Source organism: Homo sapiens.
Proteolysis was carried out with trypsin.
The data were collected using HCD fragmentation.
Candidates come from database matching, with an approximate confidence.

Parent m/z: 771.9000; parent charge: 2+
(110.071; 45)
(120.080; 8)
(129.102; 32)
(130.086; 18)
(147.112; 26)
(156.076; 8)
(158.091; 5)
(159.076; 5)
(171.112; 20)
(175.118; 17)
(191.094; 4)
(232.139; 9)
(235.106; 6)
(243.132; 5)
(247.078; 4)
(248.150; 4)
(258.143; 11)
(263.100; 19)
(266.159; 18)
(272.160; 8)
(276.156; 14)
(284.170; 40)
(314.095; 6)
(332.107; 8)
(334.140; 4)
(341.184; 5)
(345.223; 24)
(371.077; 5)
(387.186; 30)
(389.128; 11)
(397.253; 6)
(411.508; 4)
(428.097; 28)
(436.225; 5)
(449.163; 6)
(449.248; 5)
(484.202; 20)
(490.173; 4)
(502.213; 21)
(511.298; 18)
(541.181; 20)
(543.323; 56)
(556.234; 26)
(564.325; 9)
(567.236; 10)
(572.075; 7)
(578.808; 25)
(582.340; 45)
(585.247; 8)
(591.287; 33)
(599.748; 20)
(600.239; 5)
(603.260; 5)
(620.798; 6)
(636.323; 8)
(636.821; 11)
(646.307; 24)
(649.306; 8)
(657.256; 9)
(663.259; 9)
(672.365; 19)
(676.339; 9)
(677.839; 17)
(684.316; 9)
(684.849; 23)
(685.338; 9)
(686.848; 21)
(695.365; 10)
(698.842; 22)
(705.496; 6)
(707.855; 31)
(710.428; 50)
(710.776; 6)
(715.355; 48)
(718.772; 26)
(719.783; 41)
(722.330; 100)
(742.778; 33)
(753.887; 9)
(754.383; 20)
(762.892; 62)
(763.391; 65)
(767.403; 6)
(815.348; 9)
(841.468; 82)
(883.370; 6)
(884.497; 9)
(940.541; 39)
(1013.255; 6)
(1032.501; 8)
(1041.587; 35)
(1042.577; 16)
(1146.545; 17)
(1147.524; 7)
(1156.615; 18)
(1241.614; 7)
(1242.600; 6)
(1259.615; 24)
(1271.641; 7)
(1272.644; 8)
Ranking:
  LGTDDTVMKANLHK | 0.99
Elemental formula: C65H111N19O22S
Precursor mass error: -1.1 ppm
Bonds covered: 13 of 13
Species: Homo sapiens
Residues the ladder does not order: none
What each peak is: 841.47 is y7, 763.39 is parent-NH3²⁺, 762.89 is parent-H2O²⁺, 710.43 is y6, 715.36 is y13²⁺, 582.34 is y5, 110.07 is H immonium, 284.17 is y2, 940.54 is y8, 1041.59 is y9, 129.10 is y1-H2O, 387.19 is b4, 147.11 is y1, 578.81 is y10²⁺, 1259.62 is b12, 698.84 is b13²⁺, 502.21 is b5, 686.85 is y12²⁺, 484.20 is b5-H2O, 171.11 is b2, 266.16 is y2-H2O, 1156.62 is y10, 511.30 is y4, 130.09 is y1-NH3, 1146.55 is b11, 677.84 is y12-H2O²⁺, 389.13 is GTDD internal, 636.82 is y11²⁺+i, 815.35 is b8-H2O, 684.32 is b7-H2O, 1032.50 is b10, 636.32 is y11²⁺, 332.11 is TDD internal, 1272.64 is y11+i, 272.16 is b3, 585.25 is b6-H2O, 1241.61 is b12-H2O, 1271.64 is y11, 1242.60 is b12-NH3, 314.10 is TDD-H2O internal, 397.25 is y3, 603.26 is b6, 159.08 is GT internal